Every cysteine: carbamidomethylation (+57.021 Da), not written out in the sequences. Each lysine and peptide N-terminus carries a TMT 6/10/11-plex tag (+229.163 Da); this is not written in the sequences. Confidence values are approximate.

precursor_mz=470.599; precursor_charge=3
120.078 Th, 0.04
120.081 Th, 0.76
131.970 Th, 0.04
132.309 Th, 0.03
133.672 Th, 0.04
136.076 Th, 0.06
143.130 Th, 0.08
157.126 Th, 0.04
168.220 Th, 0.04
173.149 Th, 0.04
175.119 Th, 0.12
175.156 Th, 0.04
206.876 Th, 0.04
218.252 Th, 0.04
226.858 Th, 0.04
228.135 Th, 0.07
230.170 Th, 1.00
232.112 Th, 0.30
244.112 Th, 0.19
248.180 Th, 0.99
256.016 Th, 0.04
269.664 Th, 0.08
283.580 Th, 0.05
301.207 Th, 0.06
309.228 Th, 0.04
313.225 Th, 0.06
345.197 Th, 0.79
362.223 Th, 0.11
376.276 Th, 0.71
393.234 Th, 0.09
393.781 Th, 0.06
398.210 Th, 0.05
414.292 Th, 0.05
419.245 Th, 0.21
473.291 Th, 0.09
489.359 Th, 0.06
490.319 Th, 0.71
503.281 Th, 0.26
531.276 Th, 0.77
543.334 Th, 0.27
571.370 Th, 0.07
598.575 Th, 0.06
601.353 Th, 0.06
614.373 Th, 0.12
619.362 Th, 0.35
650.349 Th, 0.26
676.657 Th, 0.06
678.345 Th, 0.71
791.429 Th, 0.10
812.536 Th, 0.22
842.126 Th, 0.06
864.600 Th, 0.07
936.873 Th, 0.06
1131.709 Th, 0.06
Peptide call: DWFLENK
Chance of being right: 0.98
Other candidates: none
Modified residues: only the fixed ones | Formula: C61[13C]8H102N12[15N]2O17 | Theoretical neutral mass: 1408.7756 Da | Bond coverage: 6 of 6 | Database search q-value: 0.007 | Residues the ladder does not order: none
Peaks accounted for: 120.081 = F immonium, 230.170 = whole tag, 345.197 = b1, 376.276 = y1, 473.291 = y2-NH3, 490.319 = y2, 503.281 = a2, 531.276 = b2, 601.353 = y3-H2O, 619.362 = y3, 650.349 = a3, 678.345 = b3, 791.429 = b4

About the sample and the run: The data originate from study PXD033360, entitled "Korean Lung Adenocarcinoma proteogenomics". Sampled organism(s): Homo sapiens. Sample conditions: material: lung tissue; clinical group: never-smoker lung adenocarcinoma without EGFR or ALK alteration; extract: tryptic peptides, high-pH reversed-phase fraction, global proteome; fraction: 5. The proteins underwent trypsin digestion. Precursors were fragmented using HCD; instrument: Q Exactive.